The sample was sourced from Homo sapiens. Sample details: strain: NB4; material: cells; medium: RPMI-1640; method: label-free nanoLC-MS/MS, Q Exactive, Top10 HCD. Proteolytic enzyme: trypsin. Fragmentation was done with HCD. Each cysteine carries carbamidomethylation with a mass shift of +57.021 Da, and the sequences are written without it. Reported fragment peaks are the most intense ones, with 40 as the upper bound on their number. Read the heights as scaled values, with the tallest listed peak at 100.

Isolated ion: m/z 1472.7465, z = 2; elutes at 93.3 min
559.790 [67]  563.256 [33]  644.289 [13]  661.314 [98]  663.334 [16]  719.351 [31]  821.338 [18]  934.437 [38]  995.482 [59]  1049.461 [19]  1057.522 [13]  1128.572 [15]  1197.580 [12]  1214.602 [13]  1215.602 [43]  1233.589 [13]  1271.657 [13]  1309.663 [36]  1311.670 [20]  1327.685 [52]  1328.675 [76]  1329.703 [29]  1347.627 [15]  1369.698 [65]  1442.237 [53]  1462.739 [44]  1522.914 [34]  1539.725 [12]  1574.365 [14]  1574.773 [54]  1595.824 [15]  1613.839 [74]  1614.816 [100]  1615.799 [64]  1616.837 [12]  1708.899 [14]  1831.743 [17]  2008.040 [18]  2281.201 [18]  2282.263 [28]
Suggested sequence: [+43.0058]-QVASHVGLHSASIPGILALDLCPSDTNK selected as M+1
Match probability: 60%
Peak assignments:
y6-NH3 644.289
y6 661.314
y7 821.338
y8 934.437
y9 1049.461
y11 1233.589
y12-H2O 1328.675
y15-H2O 1595.824
y15 1613.839
y16-H2O 1708.899